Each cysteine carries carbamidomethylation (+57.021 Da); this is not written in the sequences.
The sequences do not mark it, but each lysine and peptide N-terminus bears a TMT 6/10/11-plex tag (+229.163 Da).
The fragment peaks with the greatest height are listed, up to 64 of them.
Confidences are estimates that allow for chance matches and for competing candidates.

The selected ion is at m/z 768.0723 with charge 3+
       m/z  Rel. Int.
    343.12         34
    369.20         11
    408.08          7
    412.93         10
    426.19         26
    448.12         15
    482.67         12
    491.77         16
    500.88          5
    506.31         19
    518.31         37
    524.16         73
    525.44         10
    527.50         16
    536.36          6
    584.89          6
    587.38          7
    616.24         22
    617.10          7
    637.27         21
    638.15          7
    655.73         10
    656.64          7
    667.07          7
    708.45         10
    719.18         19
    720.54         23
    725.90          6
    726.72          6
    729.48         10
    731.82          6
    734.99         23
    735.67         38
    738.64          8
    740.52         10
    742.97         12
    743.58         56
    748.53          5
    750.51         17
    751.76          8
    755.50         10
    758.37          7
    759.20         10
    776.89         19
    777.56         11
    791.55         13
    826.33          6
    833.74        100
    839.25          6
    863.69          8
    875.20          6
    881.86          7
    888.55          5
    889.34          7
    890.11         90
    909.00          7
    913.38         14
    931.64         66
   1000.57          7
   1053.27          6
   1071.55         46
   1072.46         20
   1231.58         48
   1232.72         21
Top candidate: AAASGPASASAPAAEILLT(ph)PAR
Probability: 0.99
Elemental formula: C94[13C]4H166N26[15N]O34P; Calculated monoisotopic mass: 2301.1933 Da; Share of listed intensity explained: 61%; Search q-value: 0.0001; Source protein: Integral membrane protein 2C (Itm2c, Q91VK4); Measured neutral mass: 2301.195 Da
Assigned peaks:
ion	m/z
y3	343.12
y4-H3PO4	426.19
y4	524.16
b11 2+	536.36
b12 2+	584.89
b5	587.38
y11 2+	616.24
y5	637.27
y5 M+1	638.15
b14 2+	655.73
b15 2+	720.54
y15-H3PO4 2+	725.90
precursor-H3PO4 3+	735.67
b7	755.50
b16 2+	776.89
b17 2+	833.74
b18 2+	890.11
b9	913.38
b19-H3PO4 2+	931.64
b10	1000.57
b11	1071.55
b11 M+1	1072.46
y11	1231.58
y11 M+1	1232.72

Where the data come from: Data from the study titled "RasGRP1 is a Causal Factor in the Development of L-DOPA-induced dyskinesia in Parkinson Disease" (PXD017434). In terms of species, the sample is from Mus musculus. Experimental condition: material: striatum; treatment: L-DOPA; extract: phosphopeptide enrichment (Fe-NTA). The digestion used trypsin. MS2 spectra: CID, acquired on Orbitrap Fusion. The fragment scans are low resolution (about ±0.5 m/z).